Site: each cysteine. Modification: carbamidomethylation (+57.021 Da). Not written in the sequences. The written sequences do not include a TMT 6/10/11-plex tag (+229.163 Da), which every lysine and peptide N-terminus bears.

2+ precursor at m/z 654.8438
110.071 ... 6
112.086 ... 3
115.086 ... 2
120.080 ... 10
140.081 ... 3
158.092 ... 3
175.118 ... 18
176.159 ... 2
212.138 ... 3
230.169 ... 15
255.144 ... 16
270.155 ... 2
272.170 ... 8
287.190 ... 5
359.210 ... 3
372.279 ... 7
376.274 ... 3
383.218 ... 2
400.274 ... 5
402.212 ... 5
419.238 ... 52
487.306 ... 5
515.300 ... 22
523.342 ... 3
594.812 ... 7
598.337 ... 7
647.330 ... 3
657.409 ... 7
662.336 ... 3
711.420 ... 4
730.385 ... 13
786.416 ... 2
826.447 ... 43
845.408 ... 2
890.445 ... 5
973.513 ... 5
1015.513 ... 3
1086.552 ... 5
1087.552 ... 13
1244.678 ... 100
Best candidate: GIDM(ox)IDFPR, 99%
Modified residues: oxidation on M4
Precursor error: -1.2 ppm
Share of listed intensity explained: 60%
Cleavages seen: 7 of 8
From protein: cGMP-dependent protein kinase (NEMVEDRAFT_v1g244400, A7SCZ7)
Residues: 564-572
Neutral mass: 1307.673 Da
Residues the ladder does not order: I5-D6
Explained peaks:
110.071 ... 6 (?)
112.086 ... 3 (imm. R-NH3)
115.086 ... 2 (?)
120.080 ... 10 (imm. F)
140.081 ... 3 (?)
158.092 ... 3 (y1-NH3)
175.118 ... 18 (y1)
176.159 ... 2 (?)
212.138 ... 3 (?)
230.169 ... 15 (whole tag)
255.144 ... 16 (y2-NH3)
270.155 ... 2 (?)
272.170 ... 8 (y2)
287.190 ... 5 (b1)
359.210 ... 3 (?)
372.279 ... 7 (a2)
376.274 ... 3 (?)
383.218 ... 2 (?)
400.274 ... 5 (b2)
402.212 ... 5 (y3-NH3)
419.238 ... 52 (y3)
487.306 ... 5 (a3)
515.300 ... 22 (b3)
523.342 ... 3 (?)
594.812 ... 7 (?)
598.337 ... 7 (b4-CH4SO)
647.330 ... 3 (?)
657.409 ... 7 (?)
662.336 ... 3 (b4)
711.420 ... 4 (b5-CH4SO)
730.385 ... 13 (y6-CH4SO)
786.416 ... 2 (?)
826.447 ... 43 (b6-CH4SO)
845.408 ... 2 (y7-CH4SO)
890.445 ... 5 (b6)
973.513 ... 5 (b7-CH4SO)
1015.513 ... 3 (?)
1086.552 ... 5 (?)
1087.552 ... 13 (?)
1244.678 ... 100 (?)

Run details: The sample derives from Nematostella vectensis. Sample conditions: material: decellularized mesoglea (extracellular matrix). The protease here was trypsin. MS used: Q Exactive.